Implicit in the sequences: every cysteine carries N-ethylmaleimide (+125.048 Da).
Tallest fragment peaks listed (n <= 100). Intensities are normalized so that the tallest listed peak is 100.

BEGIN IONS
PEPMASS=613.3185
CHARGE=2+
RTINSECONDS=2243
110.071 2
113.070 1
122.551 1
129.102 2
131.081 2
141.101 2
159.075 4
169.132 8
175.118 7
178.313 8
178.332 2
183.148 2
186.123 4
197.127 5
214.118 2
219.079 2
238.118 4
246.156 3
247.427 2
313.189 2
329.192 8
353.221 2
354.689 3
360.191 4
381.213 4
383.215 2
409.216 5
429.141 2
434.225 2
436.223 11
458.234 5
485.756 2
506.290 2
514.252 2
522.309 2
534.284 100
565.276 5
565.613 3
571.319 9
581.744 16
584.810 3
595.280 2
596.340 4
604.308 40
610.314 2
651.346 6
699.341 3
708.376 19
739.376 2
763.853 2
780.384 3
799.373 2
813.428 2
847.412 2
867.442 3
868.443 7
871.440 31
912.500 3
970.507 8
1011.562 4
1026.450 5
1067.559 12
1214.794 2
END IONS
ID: GTPVYHLEGPR (0.99)
Modified residues: none
Molecular formula: C55H84N16O16
Calculated mass: 1224.6251 Da
Precursor mass error: -2.2 ppm
Share of listed intensity explained: 69%
Backbone bonds with an ion: 9 of 10
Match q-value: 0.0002
Neutral mass: 1224.622 Da
Specificity: one end was not made by the enzyme
Assigned peaks: 175.118: y(1) +R, 329.192: y(3) +GP, 458.234: y(4) +E, 571.319: y(5) +L, 708.376: y(6) +H, 354.689: y(6) 2+, 871.440: y(7) +Y, 436.223: y(7) 2+, 970.507: y(8) +V, 485.756: y(8) 2+, 1067.559: y(9) +P, 534.284: y(9) 2+, 584.810: y(10) 2+ +T, 159.075: b(2) +GT, 238.118: b(3)-H2O, 131.081: a(2), 604.308: precursor-H2O 2+, 169.132: int(PV-CO), 197.127: int(PV), 360.191: int(PVY), 739.376: int(PVYHLE), 110.071: immonium H

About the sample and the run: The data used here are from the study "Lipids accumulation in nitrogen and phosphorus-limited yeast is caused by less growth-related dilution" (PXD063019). Species in the dataset: Yarrowia lipolytica and Rhodotorula toruloides. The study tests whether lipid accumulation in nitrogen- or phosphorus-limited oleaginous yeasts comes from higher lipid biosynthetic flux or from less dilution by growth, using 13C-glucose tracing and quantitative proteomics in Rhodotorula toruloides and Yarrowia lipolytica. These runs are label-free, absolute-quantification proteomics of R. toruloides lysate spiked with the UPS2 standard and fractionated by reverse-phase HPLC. Sample conditions: strain: IFO0880; material: cells; method: label-free data-dependent acquisition, Orbitrap Fusion Lumos. Digestion enzyme: trypsin. Fragmentation = HCD.